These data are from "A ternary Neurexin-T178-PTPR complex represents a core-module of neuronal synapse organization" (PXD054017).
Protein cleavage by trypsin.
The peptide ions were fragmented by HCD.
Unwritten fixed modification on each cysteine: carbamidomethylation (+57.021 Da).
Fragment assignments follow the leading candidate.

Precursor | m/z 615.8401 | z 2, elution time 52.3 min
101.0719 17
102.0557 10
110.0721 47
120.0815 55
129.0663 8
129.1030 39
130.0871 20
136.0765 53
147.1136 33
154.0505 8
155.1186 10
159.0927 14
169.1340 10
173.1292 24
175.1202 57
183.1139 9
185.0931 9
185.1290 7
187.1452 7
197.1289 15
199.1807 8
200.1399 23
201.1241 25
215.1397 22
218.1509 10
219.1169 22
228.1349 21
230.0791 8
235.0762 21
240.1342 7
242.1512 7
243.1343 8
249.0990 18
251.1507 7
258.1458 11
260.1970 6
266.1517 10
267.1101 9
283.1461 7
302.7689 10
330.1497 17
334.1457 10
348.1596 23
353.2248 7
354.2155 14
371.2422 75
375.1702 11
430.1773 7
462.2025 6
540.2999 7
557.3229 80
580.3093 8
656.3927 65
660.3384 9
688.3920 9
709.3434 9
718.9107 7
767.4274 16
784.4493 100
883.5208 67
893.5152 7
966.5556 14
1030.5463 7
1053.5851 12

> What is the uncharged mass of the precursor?
Multiplying (m/z − 1.00728) by 2 gives a neutral mass of 1229.666 Da.

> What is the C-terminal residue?
The residue is arginine (R).

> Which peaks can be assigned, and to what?
y1 +R = 175.1202; y3 +PV = 371.2422; y4 +W = 557.3229; y5 +V = 656.3927; y6 +Q = 784.4493; y7 +V = 883.5208; y8 +M(+15.99) = 1030.5463; b2 +LS = 201.1241; b3 +M(+15.99) = 348.1596; y3-NH3 = 354.2155; y4-NH3 = 540.2999; y6-NH3 = 767.4274; y8-CH4SO = 966.5556; y9-CH4SO = 1053.5851; b2-H2O = 183.1139; b3-H2O = 330.1497; a2 = 173.1292; int PV-CO = 169.1340; int PV = 197.1289; int VQ-CO = 200.1399; int VQ = 228.1349; int SM(+15.99) = 235.0762; int SM(+15.99)V = 334.1457; int M(+15.99)VQ = 375.1702; int SM(+15.99)VQ = 462.2025; Imm-Q = 101.0719; Imm-W = 159.0927

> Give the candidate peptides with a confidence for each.
LSM(+15.99)VQVWPVR
Conf.: 0.99

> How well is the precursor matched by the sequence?
We calculate m/z 615.8368, so the error is +5.3 ppm.

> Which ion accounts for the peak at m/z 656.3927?
m/z 656.3927: y5, the last 5 residues (VWPVR), charge 1+.

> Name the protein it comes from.
V-type proton ATPase catalytic subunit A (Atp6v1a, A0A1W2Q641, Rattus norvegicus), residues 249 to 258.